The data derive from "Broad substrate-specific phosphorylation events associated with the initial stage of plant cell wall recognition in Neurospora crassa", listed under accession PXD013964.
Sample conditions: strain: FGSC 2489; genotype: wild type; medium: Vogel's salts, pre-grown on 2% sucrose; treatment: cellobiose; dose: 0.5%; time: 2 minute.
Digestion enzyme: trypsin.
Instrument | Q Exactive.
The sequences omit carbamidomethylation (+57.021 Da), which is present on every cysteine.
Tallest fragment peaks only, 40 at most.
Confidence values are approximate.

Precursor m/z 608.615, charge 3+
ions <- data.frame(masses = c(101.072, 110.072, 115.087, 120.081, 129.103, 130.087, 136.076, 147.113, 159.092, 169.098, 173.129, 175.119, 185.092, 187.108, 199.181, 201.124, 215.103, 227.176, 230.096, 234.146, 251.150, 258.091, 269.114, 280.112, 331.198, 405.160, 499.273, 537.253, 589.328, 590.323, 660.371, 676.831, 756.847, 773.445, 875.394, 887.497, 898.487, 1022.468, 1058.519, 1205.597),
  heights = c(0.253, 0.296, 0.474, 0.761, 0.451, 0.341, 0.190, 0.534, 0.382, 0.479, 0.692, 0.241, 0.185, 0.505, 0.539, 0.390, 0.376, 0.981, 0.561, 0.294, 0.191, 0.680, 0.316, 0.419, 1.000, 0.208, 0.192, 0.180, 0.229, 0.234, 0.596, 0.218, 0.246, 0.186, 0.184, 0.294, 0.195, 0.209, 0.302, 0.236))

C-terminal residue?
Lysine [K].

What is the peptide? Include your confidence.
VDPCFFCGRPAWPSK (99%)

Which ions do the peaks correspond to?
331.198 y3, 120.081 imm(F), 147.113 y1, 187.108 a2, 129.103 y1-18, 159.092 imm(W), 215.103 b2, 130.087 y1-17, 1058.519 y9, 234.146 y2, 756.847 y12^2, 1205.597 y10, 676.831 y11^2, 405.160 PCF internal, 898.487 y8, 499.273 y4-18, 537.253 y13^3